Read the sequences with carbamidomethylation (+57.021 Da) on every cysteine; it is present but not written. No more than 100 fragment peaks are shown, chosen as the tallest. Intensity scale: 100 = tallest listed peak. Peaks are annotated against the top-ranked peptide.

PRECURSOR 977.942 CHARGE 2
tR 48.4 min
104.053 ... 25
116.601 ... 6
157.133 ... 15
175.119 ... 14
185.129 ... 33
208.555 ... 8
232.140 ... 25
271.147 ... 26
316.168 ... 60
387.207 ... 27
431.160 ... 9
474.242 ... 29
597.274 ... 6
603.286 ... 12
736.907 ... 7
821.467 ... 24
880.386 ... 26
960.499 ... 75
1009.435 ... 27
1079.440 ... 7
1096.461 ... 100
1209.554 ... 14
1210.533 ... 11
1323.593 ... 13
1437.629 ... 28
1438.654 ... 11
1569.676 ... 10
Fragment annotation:
175.12,y1 +R
232.14,y2 +G
474.24,y4 +NQ
603.29,y5 +E
880.39,y7 +NY
1009.44,y8 +E
1096.46,y9 +S
1209.55,y10 +L
1323.59,y11 +N
1437.63,y12 +N
185.13,b2 +AL
316.17,b3 +M
387.21,b4 +A
1079.44,y9-NH3
157.13,a2
104.05,immonium M
Peptide candidates:
#1 ALMAMNNLSENYENQGR: 0.99
Mods: none | Elemental formula: C79H127N25O29S2 | Theoretical neutral mass: 1953.8673 Da | Matched intensity: 70% | Cleavages seen: 13 of 16 | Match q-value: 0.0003

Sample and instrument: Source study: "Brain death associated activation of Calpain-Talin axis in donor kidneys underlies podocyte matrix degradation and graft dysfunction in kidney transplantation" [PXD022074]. Sample source (organism): Homo sapiens. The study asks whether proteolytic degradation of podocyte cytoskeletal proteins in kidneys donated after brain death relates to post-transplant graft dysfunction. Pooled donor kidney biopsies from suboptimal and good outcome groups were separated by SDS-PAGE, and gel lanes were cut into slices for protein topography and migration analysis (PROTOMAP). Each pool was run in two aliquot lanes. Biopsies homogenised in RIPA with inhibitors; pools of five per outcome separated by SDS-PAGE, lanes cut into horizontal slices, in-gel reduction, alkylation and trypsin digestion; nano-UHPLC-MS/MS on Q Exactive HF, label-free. Peptides were produced with trypsin as the protease. Instrument: Q Exactive HF.